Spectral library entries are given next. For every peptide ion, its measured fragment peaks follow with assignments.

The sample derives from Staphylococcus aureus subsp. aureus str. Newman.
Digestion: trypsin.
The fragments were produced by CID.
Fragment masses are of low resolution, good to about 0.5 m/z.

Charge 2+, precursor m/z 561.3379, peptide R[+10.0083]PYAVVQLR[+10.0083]
167.17 2
185.11 2
280.17 2
406.23 1
412.66 1
478.44 3 y8++
498.43 1 b4
517.50 2
520.97 2
525.42 2
529.98 18
533.28 1
538.98 3
543.37 5
544.25 4
546.35 1
549.34 2
552.44 100 precursor-H2O++
553.32 2
597.46 4 b5
624.45 3 y5
668.51 1
695.58 4 y6
696.54 7 b6
697.52 2 b6 isotope
716.20 2
806.63 2 b7-H2O
824.59 6 b7
825.55 2 b7 isotope
858.65 4 y7
891.65 2
909.76 4 a8
919.68 1 b8-H2O
937.72 6 b8
938.66 2
954.78 1
955.69 21 y8
956.71 7 y8 isotope
1058.77 4
1059.75 1
Confidence: almost certain

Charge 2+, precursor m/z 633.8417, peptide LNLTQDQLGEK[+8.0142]
228.10 12 b2
341.12 14 y3 or b3
442.27 8 b4
454.26 7 y4
503.31 9
511.38 8 y9-H2O++
519.44 12
520.32 22 y9++
540.97 8
541.90 23
546.08 10
559.93 12
568.16 9
576.06 9
577.13 20
582.37 10 y5
611.57 11
613.36 11
615.58 39
616.41 50
618.62 9
621.49 9
622.21 11
624.66 100 precursor-H2O++
625.37 18
697.37 28 y6
708.92 8
712.43 9
746.34 10
747.43 14
760.58 9
825.46 38 y7
882.55 10
926.47 57 y8
994.53 10
1005.54 17
1006.54 8
1021.52 8 y9-H2O
1022.53 15 y9-NH3
1039.57 41 y9
Confidence: almost certain